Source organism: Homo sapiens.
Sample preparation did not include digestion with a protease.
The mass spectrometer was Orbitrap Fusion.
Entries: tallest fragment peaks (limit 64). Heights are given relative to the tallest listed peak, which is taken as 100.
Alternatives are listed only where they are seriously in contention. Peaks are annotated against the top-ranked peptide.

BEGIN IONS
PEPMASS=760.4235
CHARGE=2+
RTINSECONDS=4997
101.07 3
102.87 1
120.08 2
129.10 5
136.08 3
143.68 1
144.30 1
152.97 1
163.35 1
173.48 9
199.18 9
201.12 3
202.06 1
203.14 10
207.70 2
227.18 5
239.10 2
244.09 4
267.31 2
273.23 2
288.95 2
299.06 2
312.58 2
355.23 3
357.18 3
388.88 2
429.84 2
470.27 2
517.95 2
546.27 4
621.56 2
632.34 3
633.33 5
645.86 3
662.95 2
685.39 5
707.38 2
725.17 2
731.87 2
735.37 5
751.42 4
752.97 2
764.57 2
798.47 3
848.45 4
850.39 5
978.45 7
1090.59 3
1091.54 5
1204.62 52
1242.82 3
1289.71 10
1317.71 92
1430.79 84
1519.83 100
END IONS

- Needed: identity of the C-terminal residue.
  Residue: alanine (A).

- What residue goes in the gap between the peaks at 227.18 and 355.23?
  gap=128.05; residue=glutamine (Q); residue mass=128.06

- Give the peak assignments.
  101.07 = imm(Q), 136.08 = imm(Y), 199.18 = a2, 201.12 = internal SL, 203.14 = y2, 227.18 = b2, 244.09 = internal QD, 355.23 = b3, 357.18 = internal LQD, 470.27 = b4, 633.33 = b5, 707.38 = b12-NH3(2+), 751.42 = precursor-H2O(2+), 848.45 = b7, 1204.62 = b10, 1289.71 = a11, 1317.71 = b11, 1430.79 = b12, 1519.83 = precursor

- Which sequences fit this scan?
  ILQDYKSLQDIIA (95%); or LQDYKSLQDIIAI (5%)
Another sequence also explains some of the peaks.

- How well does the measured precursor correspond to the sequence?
  The calculated m/z is 760.4220, so the error is +2.0 ppm.